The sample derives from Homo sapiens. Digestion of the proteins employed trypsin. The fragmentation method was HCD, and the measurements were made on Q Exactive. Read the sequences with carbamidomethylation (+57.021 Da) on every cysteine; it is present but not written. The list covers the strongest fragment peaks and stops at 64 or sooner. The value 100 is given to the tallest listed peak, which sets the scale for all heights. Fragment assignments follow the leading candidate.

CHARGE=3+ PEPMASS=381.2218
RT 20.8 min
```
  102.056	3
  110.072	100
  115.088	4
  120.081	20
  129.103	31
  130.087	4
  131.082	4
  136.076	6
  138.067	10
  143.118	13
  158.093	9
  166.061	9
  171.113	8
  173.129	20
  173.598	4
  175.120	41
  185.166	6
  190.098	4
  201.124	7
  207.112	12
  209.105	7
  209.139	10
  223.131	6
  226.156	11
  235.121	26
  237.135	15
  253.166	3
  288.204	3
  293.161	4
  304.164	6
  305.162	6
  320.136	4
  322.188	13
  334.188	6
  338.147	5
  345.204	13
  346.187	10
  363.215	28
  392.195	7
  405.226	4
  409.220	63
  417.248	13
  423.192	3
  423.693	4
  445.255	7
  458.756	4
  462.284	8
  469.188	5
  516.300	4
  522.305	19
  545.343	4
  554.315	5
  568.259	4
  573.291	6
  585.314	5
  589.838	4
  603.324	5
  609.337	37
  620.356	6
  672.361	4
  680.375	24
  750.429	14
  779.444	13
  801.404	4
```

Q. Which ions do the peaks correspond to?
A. 110.072 = imm(H), 120.081 = imm(F), 143.118 = internal-VA-CO, 158.093 = y1-NH3, 171.113 = internal-VA, 173.129 = internal-SL-CO, 173.598 = b3-NH3(2+), 175.120 = y1, 201.124 = internal-SL, 209.139 = internal-HV-CO, 223.131 = b4-NH3(2+), 226.156 = b2, 235.121 = internal-PH, 237.135 = internal-HV, 305.162 = y2-NH3, 322.188 = y2, 334.188 = internal-PHV, 345.204 = b3-H2O, 346.187 = b3-NH3, 363.215 = b3, 392.195 = y3-NH3, 405.226 = internal-PHVA, 409.220 = y3, 445.255 = b4-NH3, 458.756 = y8(2+), 462.284 = b4, 522.305 = y4, 603.324 = b6-NH3, 609.337 = y5, 620.356 = b6, 680.375 = y6, 779.444 = y7

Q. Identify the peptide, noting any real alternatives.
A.
1. KPHVASLSFR [confident, 99%]